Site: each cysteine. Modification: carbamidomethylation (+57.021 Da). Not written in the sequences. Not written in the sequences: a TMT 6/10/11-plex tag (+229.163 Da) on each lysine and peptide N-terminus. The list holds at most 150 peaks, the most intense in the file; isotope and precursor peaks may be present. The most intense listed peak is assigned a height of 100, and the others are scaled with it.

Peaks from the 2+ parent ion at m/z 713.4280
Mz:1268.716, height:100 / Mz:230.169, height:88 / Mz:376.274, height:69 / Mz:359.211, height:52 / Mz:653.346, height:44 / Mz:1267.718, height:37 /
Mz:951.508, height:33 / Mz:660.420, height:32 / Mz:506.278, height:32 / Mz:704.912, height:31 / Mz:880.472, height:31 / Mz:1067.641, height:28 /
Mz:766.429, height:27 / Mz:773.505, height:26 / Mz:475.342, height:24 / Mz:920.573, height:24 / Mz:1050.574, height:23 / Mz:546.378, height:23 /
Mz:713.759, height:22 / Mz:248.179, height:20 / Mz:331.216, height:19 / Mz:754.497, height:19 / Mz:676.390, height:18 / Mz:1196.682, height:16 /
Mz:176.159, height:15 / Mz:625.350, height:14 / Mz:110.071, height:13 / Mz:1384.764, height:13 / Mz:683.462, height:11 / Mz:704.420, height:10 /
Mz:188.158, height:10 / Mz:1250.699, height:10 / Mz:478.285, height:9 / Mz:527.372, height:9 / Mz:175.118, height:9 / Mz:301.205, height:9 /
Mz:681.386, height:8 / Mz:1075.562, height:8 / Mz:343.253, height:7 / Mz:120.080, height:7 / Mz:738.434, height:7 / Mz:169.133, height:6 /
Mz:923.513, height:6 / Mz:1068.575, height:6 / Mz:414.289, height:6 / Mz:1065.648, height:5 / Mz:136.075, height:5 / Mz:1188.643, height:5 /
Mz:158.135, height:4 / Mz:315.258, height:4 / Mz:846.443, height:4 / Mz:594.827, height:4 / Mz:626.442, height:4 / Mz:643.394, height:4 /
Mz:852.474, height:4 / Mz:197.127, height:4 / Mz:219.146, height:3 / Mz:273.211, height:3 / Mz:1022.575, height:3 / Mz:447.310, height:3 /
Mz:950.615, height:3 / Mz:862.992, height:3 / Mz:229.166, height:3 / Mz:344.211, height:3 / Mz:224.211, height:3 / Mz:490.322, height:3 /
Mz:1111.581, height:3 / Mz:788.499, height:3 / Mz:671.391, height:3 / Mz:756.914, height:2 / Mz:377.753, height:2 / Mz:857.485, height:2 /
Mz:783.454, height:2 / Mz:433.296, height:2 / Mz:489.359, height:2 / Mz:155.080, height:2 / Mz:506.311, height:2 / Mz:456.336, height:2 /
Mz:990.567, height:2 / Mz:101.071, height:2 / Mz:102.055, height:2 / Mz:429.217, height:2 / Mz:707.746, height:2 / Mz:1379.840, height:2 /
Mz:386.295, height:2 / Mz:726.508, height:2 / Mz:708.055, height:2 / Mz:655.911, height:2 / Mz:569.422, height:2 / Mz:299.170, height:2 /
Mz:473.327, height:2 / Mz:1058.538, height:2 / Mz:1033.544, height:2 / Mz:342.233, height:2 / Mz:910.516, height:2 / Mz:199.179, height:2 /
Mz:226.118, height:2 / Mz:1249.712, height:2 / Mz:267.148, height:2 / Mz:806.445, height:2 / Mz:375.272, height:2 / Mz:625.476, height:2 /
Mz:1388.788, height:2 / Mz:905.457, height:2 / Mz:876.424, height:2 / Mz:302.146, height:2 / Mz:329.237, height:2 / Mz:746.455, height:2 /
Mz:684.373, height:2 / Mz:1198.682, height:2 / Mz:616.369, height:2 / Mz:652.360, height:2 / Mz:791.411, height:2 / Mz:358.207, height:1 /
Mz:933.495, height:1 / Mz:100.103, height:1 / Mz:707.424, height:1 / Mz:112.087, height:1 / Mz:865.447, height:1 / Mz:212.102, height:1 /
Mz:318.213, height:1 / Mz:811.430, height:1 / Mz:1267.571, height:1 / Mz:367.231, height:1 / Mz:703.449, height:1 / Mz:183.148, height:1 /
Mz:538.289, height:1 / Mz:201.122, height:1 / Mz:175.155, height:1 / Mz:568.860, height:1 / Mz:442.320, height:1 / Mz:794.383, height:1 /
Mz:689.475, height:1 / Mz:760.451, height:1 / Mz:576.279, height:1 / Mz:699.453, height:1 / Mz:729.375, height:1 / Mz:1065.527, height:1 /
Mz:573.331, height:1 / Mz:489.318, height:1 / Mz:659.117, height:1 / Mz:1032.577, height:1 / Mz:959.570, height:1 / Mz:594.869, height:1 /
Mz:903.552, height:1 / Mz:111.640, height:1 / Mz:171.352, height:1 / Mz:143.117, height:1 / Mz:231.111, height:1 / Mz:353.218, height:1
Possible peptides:
#1 EFFLNAVK | 0.99
Calculated monoisotopic mass: 1424.8433 Da | Precursor mass error: -1.3 ppm | Explained intensity: 54% | Bonds covered: 7 of 7 | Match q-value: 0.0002 | Source protein: Carboxylic ester hydrolase (NEMVEDRAFT_v1g31599, A7RN07) | Organism: Nematostella vectensis
Peak labels:
230.169 → cleaved tag
376.274 → y1
359.211 → b1
653.346 → b3
951.508 → b6
660.420 → y4
506.278 → b2
704.912 → p-NH3(2+)
880.472 → b5
1067.641 → y7
766.429 → b4
773.505 → y5
475.342 → y2
920.573 → y6
1050.574 → b7
546.378 → y3
331.216 → a1
625.350 → a3
704.420 → p-H2O(2+)
478.285 → a2
120.080 → imm(F)
738.434 → a4
923.513 → a6
643.394 → y4-NH3
852.474 → a5
1022.575 → a7
102.055 → imm(E)
299.170 → internal LNA
1033.544 → b7-NH3
933.495 → b6-H2O
903.552 → y6-NH3

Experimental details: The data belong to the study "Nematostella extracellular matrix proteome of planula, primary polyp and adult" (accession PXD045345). Organism: Nematostella vectensis. The sample: material: decellularized mesoglea (extracellular matrix). Cleaved with trypsin. For these measurements the instrument was Q Exactive.